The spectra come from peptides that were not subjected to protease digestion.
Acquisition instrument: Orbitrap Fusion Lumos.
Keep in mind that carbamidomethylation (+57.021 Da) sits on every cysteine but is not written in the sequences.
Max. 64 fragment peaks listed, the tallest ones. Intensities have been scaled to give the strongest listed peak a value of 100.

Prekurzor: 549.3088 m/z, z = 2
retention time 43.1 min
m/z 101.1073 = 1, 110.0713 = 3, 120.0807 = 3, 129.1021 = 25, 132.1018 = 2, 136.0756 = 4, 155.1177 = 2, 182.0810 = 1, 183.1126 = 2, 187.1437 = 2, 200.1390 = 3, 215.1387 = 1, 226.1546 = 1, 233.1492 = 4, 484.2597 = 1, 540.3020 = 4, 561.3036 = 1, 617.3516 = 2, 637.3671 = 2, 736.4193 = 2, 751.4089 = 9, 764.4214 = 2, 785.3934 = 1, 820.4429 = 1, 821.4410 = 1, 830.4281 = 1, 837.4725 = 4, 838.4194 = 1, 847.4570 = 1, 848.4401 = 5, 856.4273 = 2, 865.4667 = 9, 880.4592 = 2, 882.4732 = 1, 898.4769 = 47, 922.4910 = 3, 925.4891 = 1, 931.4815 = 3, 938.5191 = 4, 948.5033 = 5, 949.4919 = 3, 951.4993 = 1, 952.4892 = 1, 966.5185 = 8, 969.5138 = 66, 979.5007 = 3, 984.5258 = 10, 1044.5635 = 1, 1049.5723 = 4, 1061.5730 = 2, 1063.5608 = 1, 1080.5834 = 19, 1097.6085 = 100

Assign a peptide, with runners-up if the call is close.
KAFNRFTTL 0.99

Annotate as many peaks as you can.
101.1073,a1
120.0807,F immonium
132.1018,y1
183.1126,b2-NH3
200.1390,b2
215.1387,y2-H2O
233.1492,y2
540.3020,prec-H2O(2+)
617.3516,b5
637.3671,y5
736.4193,a6
751.4089,y6
764.4214,b6
837.4725,a7
847.4570,b7-H2O
848.4401,b7-NH3
865.4667,b7
880.4592,y7-H2O
898.4769,y7
938.5191,a8
948.5033,b8-H2O
949.4919,b8-NH3
951.4993,y8-H2O
952.4892,y8-NH3
966.5185,b8
969.5138,y8
1097.6085,prec

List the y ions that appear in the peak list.
y1, y2, y5, y6, y7 and y8.